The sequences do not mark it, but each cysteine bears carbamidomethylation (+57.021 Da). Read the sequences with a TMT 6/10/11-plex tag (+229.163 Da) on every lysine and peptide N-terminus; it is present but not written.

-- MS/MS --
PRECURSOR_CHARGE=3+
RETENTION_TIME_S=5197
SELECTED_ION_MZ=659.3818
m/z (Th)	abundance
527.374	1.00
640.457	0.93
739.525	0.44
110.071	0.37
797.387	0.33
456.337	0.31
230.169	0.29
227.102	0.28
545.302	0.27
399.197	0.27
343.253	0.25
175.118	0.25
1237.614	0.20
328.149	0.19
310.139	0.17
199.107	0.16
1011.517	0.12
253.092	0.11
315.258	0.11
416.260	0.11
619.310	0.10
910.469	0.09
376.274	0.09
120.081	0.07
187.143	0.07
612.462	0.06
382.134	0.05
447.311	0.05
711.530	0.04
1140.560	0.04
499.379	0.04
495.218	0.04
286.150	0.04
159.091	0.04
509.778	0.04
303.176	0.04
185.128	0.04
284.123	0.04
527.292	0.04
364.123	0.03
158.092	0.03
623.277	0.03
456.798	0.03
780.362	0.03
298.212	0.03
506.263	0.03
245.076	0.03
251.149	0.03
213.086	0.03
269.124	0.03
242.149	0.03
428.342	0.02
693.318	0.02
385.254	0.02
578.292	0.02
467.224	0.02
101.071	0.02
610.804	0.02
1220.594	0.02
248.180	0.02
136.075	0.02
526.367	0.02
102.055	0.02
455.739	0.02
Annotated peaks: {"175.12": "y1 +R", "303.18": "y2 +Q", "416.26": "y3 +L", "545.30": "y4 +E", "797.39": "y6 +HD", "399.20": "y6^2", "910.47": "y7 +I", "455.74": "y7^2", "1011.52": "y8 +T", "506.26": "y8^2", "1140.56": "y9 +E", "1237.61": "y10 +P", "619.31": "y10^2", "343.25": "b1 +I", "456.34": "b2 +L", "527.37": "b3 +A", "640.46": "b4 +L", "739.53": "b5 +V", "158.09": "y1-NH3", "286.15": "y2-NH3", "527.29": "y4-H2O", "780.36": "y6-NH3", "1220.59": "y10-NH3", "315.26": "a1", "428.34": "a2", "499.38": "a3", "612.46": "a4", "711.53": "a5", "185.13": "internal-LA", "199.11": "internal-PE-CO", "227.10": "internal-PE", "242.15": "internal-LQ", "245.08": "internal-DE", "251.15": "internal-IH", "253.09": "internal-HD", "298.21": "internal-LAL", "310.14": "internal-PET-H2O", "328.15": "internal-PET", "364.12": "internal-HDE-H2O", "382.13": "internal-HDE", "467.22": "internal-TIHD", "495.22": "internal-IHDE", "578.29": "internal-PETIH", "693.32": "internal-PETIHD", "101.07": "imm Q", "102.06": "imm E", "110.07": "imm H", "230.17": "tag ion"}
Sequence: ILALVPETIHDELQR (confidence 0.99)
Elemental formula: C86[13C]4H151N22[15N]O26 | Calculated monoisotopic mass: 1975.1305 Da | Precursor mass error: -3.5 ppm | Backbone bonds with an ion: 13 of 14 | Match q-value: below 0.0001 | Protein: DNA primase small subunit (Prim1, P20664) | Protein's organism: Mus musculus

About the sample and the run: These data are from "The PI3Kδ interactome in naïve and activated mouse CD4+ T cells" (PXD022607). The sample comes from Mus musculus. The protein sample was treated with trypsin for digestion. Which instrument and fragmentation? Q Exactive Plus and HCD.